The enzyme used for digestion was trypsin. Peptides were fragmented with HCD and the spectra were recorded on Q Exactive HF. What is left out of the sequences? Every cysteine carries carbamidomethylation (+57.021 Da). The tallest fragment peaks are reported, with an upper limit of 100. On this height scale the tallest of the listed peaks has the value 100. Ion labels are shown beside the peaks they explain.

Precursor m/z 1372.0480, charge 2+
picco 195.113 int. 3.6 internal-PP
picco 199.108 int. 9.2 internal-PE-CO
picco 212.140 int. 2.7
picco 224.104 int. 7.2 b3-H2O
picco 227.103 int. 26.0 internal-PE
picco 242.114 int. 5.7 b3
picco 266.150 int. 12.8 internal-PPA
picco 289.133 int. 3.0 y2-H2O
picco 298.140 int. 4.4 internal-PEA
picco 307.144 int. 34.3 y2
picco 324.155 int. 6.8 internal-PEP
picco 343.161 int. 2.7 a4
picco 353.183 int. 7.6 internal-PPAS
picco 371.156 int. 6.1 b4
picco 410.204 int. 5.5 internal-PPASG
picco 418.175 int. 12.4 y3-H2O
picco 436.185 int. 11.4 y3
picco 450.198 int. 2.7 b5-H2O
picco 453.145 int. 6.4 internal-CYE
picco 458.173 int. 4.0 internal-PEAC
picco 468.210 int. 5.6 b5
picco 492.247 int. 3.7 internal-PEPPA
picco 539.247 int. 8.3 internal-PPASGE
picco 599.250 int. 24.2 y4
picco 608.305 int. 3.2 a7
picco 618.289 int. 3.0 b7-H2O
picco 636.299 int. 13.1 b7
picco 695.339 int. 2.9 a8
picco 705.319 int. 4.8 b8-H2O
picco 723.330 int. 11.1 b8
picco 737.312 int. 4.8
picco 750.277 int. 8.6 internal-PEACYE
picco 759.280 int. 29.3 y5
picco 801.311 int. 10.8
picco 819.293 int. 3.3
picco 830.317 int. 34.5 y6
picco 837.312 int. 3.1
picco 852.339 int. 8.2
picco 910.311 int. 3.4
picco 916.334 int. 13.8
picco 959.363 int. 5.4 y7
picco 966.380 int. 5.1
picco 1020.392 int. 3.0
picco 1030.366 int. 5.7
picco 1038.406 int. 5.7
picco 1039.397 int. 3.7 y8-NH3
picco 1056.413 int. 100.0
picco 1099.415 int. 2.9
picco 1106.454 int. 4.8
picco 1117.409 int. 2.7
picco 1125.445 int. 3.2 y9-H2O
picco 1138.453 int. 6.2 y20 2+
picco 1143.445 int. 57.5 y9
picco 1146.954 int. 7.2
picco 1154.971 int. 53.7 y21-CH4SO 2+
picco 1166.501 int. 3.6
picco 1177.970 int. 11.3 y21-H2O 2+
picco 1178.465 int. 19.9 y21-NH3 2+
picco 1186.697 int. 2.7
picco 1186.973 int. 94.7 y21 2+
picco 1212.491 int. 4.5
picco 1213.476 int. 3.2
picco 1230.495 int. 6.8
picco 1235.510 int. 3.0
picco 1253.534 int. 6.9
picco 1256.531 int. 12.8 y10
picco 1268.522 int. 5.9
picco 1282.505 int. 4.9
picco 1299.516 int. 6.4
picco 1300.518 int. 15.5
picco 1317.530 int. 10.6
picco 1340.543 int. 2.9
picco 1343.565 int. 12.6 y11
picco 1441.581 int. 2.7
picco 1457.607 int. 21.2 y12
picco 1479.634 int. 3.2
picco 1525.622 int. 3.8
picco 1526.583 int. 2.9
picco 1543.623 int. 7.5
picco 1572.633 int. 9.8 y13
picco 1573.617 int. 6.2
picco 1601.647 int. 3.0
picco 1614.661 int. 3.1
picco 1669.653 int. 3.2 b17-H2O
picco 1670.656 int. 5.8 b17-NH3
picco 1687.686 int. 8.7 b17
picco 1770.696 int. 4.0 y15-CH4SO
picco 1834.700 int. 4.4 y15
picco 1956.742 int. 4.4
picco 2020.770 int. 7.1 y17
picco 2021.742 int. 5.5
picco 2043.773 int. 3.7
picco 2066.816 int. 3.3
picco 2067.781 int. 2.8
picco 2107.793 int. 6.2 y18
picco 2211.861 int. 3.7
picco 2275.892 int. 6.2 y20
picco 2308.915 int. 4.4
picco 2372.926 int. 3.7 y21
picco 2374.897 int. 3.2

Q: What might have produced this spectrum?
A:
1. GSPEPPASGEM[Oxidation]DDNSLSPEACYECK (very high, 99%)

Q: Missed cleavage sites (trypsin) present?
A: Count: 0.